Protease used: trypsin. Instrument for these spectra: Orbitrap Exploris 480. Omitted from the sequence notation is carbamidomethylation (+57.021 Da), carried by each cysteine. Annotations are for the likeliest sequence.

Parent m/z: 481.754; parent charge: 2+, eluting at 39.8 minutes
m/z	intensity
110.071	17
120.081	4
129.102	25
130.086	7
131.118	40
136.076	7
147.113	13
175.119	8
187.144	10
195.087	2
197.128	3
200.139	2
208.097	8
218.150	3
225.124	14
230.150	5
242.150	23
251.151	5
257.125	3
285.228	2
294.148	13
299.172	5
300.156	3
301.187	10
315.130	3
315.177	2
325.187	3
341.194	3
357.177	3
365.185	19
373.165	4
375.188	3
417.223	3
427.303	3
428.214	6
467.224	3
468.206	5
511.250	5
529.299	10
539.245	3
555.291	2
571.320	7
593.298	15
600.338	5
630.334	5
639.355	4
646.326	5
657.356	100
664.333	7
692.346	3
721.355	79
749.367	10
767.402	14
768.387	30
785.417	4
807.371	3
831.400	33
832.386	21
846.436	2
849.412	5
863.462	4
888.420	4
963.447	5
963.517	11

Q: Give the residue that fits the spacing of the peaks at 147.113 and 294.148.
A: The distance between the peaks is 147.035, which fits the residue mass of methionine (M) with oxidation, 147.035.

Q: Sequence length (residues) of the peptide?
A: 9 residues in total.

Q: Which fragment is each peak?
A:
y1-H2O 129.102
y1-NH3 130.086
y1 147.113
b2-NH3 225.124
y2-CH4SO 230.150
b2 242.150
internal QGA 257.125
y2 294.148
b3 299.172
internal ALD 300.156
y3-CH4SO 301.187
internal GALD 357.177
y3 365.185
y5-CH4SO 529.299
y5 593.298
y6-CH4SO 600.338
y6-H2O 646.326
y7-CH4SO 657.356
y6 664.333
y7 721.355
y8-CH4SO 785.417
y8-H2O 831.400
y8-NH3 832.386
y8 849.412

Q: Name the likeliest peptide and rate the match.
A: LQGALDAM(ox)K
Posterior probability: 0.99